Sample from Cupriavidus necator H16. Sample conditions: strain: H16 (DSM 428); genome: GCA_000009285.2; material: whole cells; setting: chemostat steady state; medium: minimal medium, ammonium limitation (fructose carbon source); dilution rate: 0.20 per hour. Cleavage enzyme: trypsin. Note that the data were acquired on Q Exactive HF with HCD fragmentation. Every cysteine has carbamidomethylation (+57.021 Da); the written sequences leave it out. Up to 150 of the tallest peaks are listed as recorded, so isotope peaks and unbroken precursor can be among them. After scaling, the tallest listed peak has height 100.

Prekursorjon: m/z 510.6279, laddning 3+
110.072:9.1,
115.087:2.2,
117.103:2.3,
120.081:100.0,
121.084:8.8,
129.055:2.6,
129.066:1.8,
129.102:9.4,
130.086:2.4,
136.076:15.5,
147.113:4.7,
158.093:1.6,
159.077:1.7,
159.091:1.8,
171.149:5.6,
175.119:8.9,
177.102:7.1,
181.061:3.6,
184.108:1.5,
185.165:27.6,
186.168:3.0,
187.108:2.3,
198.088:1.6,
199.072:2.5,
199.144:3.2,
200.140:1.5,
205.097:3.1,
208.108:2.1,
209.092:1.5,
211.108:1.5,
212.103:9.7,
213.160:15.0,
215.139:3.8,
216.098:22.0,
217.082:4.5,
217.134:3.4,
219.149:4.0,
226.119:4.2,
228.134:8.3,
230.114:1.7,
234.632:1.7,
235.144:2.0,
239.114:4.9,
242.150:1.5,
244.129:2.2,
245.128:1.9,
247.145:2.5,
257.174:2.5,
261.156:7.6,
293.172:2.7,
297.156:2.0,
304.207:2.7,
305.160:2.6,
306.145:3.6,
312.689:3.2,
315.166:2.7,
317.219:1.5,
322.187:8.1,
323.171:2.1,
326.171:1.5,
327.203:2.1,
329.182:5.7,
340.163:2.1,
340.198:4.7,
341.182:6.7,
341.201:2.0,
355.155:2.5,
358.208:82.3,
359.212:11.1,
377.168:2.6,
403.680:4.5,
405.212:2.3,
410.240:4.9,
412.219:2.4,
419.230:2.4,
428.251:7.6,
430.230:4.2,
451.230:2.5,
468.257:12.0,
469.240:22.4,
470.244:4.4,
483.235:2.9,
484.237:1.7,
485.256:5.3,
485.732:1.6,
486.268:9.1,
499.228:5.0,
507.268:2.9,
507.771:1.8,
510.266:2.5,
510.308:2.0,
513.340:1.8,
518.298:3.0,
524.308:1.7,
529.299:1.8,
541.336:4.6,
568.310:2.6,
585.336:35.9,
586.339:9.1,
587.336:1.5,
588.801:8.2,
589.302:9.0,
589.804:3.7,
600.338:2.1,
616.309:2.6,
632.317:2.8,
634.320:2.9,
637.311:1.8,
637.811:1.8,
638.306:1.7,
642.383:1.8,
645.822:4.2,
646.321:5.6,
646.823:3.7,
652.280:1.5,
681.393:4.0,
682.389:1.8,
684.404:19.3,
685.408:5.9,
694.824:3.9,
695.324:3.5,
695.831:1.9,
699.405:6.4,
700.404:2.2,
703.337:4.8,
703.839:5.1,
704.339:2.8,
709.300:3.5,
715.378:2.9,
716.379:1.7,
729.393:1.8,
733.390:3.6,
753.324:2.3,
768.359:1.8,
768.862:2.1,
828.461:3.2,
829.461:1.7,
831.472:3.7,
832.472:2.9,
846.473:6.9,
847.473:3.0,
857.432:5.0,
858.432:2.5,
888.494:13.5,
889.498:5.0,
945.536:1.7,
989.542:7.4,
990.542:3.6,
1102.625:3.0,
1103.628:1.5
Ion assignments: imm F (120.081), imm F 13C (121.084), y1-18 (129.102), y1-17 (130.086), y1 (147.113), internal TG (159.077), internal VV-28 (171.149), internal GF-28 (177.102), internal PN-28 (184.108), a2 (185.165), a2 13C (186.168), internal VS (187.108), internal SQ-18 (198.088), internal VV (199.144), internal VQ-28 (200.140), internal GF (205.097), internal PN (212.103), b2 (213.160), internal IT (215.139), internal SQ (216.098), internal FV-28 (219.149), internal QP (226.119), internal VQ (228.134), internal QI (242.150), y2-17 (244.129), internal FV (247.145), y2 (261.156), y5^2+ (293.172), internal VSQ-18 (297.156), internal TGF (306.145), internal VSQ (315.166), internal VVQ (327.203), internal SQI (329.182), internal QPN (340.163), y3-18 (340.198), y3-17 (341.182), y3-18 13C (341.201), y3 (358.208), y3 13C (359.212), internal TGFV (405.212), b4-18 (410.240), internal ITGF (419.230), b4 (428.251), internal SQIT (430.230), y4-18 (468.257), y4-17 (469.240), y4-17 13C (470.244), y4 (486.268), a5 (513.340), b5-17 (524.308), b5 (541.336), y5-17 (568.310), y5 (585.336), y5 13C (586.339), b6 (642.383), b7-18 (681.393), y6 (684.404), y6 13C (685.408), b7 (699.405), b7 13C (700.404), b8-18 (828.461), b8-18 13C (829.461), y7 (831.472), y7 13C (832.472), b8 (846.473), b8 13C (847.473), y8 (888.494), y8 13C (889.498), b9 (945.536), y9 (989.542), y9 13C (990.542), y10 (1102.625), y10 13C (1103.628)
Candidate: LVSQITGFVVQPNK
Est. probability: 99%
Mods: none | Elemental formula: C70H116N18O20 | Calculated monoisotopic mass: 1528.8613 Da | Intensity explained: 71% | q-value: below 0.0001 | Stretches of unproven order: L1-V2, S3-Q4